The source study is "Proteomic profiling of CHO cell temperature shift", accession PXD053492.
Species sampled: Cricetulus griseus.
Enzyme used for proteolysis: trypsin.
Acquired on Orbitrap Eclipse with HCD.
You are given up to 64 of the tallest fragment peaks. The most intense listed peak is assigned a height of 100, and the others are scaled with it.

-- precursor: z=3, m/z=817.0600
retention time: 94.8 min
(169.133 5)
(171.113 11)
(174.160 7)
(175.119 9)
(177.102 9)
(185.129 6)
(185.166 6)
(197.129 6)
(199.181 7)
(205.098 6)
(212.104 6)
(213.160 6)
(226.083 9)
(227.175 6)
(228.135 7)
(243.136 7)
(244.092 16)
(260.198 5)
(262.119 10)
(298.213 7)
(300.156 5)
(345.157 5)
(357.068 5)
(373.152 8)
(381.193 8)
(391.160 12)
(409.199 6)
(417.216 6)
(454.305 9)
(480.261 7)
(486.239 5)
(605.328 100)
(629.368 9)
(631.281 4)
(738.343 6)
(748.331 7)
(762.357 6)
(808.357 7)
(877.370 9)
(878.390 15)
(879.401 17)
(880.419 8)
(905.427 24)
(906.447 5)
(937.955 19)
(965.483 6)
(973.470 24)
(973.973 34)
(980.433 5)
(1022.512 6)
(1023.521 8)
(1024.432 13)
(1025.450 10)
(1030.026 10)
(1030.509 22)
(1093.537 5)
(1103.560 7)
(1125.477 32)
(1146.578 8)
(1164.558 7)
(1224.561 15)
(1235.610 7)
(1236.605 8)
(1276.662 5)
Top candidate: ENFLAGRPPEMGQGDADVAAYLK (fairly high)
Modified residues: none | Chemical formula: C107H165N29O35S | Precursor error: -6.6 ppm | Matched intensity: 28%
Annotated peaks: 260.20 [y2] | 965.48 [y9] | 1022.51 [y10] | 937.96 [y18^2+] | 973.47 [y19^2+] | 1030.03 [y20^2+] | 1103.56 [y21^2+] | 244.09 [b2] | 391.16 [b3] | 417.22 [y8-17^2+] | 226.08 [b2-18] | 373.15 [b3-18] | 486.24 [b4-18] | 1093.54 [b10-18] | 1224.56 [b11-18] | 973.97 [y19^2+ isotope] | 1023.52 [y10 isotope]